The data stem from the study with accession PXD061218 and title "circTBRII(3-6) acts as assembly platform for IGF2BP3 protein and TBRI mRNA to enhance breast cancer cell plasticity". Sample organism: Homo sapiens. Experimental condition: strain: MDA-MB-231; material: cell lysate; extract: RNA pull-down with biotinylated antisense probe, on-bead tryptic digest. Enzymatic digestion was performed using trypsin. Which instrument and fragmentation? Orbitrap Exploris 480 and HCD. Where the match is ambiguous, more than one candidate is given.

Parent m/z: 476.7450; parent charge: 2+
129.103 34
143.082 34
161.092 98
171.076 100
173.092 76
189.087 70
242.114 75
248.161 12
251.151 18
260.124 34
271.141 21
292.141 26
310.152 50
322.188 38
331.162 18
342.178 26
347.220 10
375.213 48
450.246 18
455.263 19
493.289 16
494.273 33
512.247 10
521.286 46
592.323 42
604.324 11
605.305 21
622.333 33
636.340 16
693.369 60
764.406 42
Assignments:
143.082  internal-AA
161.092  a_2+
171.076  b_2-H2O+
173.092  y_2+
189.087  b_2+
242.114  b_3-H2O+
251.151  internal-IH
260.124  b_3+
271.141  internal-AAQ
292.141  y_3-H2O+
310.152  y_3+
322.188  internal-AIH
331.162  b_4+
342.178  internal-AAQA
450.246  internal-QAIH
494.273  y_5+
512.247  b_6-H2O+
605.305  y_6-NH3+
622.333  y_6+
693.369  y_7+
764.406  y_8+
Leading candidate: TSAAQAIHPG - 0.99
Calculated monoisotopic mass: 951.4774 Da; Bonds covered: 6 of 9; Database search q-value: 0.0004; From protein: Methylcrotonoyl-CoA carboxylase subunit alpha, mitochondrial (MCCC1, Q96RQ3); Location: 119-128; Species: Homo sapiens; Neutral mass: 951.475 Da; Peptide ends: one end was not made by the enzyme; Order not shown by the fragments: T1-S2, A6-I7, P9-G10